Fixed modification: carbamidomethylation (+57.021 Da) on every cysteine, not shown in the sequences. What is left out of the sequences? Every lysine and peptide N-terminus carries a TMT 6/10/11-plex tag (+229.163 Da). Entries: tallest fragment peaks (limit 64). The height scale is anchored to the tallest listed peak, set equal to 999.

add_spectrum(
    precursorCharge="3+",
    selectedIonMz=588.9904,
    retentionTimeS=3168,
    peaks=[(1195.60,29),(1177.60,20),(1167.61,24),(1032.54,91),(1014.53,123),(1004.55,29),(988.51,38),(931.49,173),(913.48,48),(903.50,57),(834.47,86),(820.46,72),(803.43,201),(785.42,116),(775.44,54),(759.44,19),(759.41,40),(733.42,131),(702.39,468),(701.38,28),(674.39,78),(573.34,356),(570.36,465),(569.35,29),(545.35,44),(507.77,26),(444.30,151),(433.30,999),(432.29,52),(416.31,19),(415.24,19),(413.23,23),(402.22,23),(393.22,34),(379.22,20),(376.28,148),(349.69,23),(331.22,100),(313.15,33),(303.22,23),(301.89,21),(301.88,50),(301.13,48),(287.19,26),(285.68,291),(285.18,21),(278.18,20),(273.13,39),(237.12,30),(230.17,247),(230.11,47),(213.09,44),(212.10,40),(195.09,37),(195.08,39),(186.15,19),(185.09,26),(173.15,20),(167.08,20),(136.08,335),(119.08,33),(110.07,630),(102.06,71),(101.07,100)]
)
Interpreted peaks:
376.28,y1 +K
433.30,y2 +G
570.36,y3 +H
285.68,y3^2+
733.42,y4 +Y
834.47,y5 +T
331.22,b1 +T
444.30,b2 +L
573.34,b3 +E
702.39,b4 +E
803.43,b5 +T
931.49,b6 +Q
1032.54,b7 +T
1195.60,b8 +Y
785.42,b5-18
913.48,b6-18
1014.53,b7-18
1177.60,b8-18
303.22,a1
416.31,a2
545.35,a3
674.39,a4
775.44,a5
903.50,a6
1004.55,a7
1167.61,a8
195.09,internal HG
212.10,internal TQ-18
230.11,internal TQ
273.13,internal YH-28
301.13,internal YH
101.07,imm. Q
102.06,imm. E
110.07,imm. H
136.08,imm. Y
230.17,intact tag
Rank 1: TLEETQTYHGK, 99%
Modified residues: only the fixed ones
Share of listed intensity explained: 87%
Bonds covered: 10 of 10
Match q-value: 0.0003
Organism: Mus musculus
Precursor neutral mass: 1763.949 Da

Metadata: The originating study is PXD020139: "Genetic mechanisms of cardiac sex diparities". Origin (species): Mus musculus. Sample conditions: material: heart; mixed conditions: sexes and strains or genotypes in one TMT set; fraction: 3. Digestion of the proteins employed trypsin. Mass spectrometer Q Exactive HF, fragmentation HCD.